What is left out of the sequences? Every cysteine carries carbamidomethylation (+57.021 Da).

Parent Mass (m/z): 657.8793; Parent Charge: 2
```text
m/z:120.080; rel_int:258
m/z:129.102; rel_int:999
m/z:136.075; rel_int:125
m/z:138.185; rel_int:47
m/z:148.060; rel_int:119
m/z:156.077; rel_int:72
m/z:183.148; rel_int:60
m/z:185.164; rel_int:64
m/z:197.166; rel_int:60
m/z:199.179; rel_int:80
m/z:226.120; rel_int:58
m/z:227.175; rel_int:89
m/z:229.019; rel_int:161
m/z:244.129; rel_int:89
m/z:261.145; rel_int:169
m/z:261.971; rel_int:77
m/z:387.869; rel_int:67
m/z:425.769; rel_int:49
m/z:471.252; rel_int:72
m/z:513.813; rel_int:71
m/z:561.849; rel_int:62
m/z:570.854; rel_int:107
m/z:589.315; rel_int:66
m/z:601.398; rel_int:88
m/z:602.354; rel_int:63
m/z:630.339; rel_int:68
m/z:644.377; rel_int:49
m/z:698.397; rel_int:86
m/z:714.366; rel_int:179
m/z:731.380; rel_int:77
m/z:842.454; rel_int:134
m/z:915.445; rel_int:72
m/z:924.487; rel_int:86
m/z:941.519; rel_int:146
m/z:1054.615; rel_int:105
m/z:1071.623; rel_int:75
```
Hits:
* KDLEEVKVLLE [high]
Elemental formula: C59H103N13O20; Protein match: Calcyclin-binding protein (CACYBP, Q9HB71); Protein positions: 8-18; Protein's organism: Homo sapiens; Order taken from the database: K1-D2, L3-V6
Fragment ions: 148.060 = y1, 226.120 = b2-H2O, 244.129 = b2, 261.145 = y2, 601.398 = y5, 714.366 = b6, 842.454 = b7, 941.519 = b8, 1054.615 = b9, 1071.623 = y9

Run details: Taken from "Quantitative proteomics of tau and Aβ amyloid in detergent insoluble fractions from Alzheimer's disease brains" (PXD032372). Species: Homo sapiens. The sample: material: frontal cortex; clinical group: Alzheimer's disease. The proteins underwent Lys-N digestion. Note that the data were acquired on Orbitrap Eclipse with HCD fragmentation.